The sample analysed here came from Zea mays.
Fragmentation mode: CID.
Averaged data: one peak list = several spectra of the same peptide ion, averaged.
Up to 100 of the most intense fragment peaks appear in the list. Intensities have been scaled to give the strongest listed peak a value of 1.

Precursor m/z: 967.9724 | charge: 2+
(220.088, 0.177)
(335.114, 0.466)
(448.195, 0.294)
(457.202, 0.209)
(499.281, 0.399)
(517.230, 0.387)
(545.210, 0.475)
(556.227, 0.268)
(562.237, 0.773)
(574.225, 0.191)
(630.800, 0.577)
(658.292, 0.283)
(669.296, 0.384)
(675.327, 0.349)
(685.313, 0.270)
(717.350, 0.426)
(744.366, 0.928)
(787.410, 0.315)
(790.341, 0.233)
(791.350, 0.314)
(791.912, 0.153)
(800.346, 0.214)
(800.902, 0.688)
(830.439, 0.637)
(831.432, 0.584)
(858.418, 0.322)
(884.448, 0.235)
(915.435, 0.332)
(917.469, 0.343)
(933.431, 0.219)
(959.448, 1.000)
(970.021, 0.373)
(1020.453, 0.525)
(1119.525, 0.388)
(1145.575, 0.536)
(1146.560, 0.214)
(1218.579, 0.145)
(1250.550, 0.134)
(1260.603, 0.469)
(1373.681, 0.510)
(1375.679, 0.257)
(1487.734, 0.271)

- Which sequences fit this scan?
  KGELASMLSDLDINIDNS
Confidence: firm, 99%

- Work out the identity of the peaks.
  m/z 220.088: y2
m/z 335.114: y3
m/z 448.195: y4
m/z 457.202: int. NIDN
m/z 499.281: b5
m/z 545.210: y5-17
m/z 562.237: y5
m/z 630.800: b12^2
m/z 658.292: y6-17
m/z 675.327: y6
m/z 717.350: b7
m/z 744.366: b14^2
m/z 790.341: y7
m/z 791.912: b15-18^2
m/z 800.902: b15^2
m/z 830.439: b8
m/z 831.432: b8 13C
m/z 858.418: b16^2
m/z 915.435: b17^2
m/z 917.469: b9
m/z 959.448: parent-17^2
m/z 1145.575: b11
m/z 1146.560: b11 13C
m/z 1218.579: y11
m/z 1260.603: b12
m/z 1373.681: b13
m/z 1487.734: b14

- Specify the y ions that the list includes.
  y2, y3, y4, y5, y6, y7 and y11.